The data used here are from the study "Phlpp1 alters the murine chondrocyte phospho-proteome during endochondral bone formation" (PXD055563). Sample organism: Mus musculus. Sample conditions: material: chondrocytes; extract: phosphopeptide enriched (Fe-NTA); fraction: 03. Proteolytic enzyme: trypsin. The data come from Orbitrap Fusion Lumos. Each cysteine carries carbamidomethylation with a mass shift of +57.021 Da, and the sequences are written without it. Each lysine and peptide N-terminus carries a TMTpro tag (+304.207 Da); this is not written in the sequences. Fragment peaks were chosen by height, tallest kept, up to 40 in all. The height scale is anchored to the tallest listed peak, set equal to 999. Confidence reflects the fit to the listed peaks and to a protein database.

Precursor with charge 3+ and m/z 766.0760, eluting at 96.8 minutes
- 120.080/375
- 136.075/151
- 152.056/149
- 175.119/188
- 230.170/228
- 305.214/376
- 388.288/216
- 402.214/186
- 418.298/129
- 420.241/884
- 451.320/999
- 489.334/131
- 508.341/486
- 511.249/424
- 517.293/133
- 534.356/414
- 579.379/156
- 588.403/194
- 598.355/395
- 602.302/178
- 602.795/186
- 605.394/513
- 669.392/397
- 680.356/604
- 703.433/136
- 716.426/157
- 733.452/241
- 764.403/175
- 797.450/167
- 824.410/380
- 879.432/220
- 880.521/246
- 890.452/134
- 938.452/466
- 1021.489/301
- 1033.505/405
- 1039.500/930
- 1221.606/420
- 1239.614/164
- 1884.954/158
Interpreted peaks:
- y1, 451.320
- b7, 1039.500
- b1, 420.241
- b3, 680.356
- y3-CH4SO, 605.394
- b6, 938.452
- b9-H2O, 1221.606
- y2-CH4SO, 534.356
- y3, 669.392
- y2, 598.355
- b5, 824.410
- tag ion, 305.214
- immonium F, 120.080
- b7-H2O, 1021.489
- y5-CH4SO, 880.521
- y4-CH4SO, 733.452
- y4, 797.450
- b9, 1239.614
- immonium Y, 136.075
- b2, 517.293
First choice: DPYSGNTISLFQAM(+15.99)K, probability 0.99
Molecular formula: C90[13C]14H164N20[15N]4O31S
Mass error: -0.2 ppm
Share of listed intensity explained: 67%
Protein match: Plectin (Plec, Q9QXS1)
Species: Mus musculus
Residues whose order the peaks leave open: S4-G5, I8-S9, L10-F11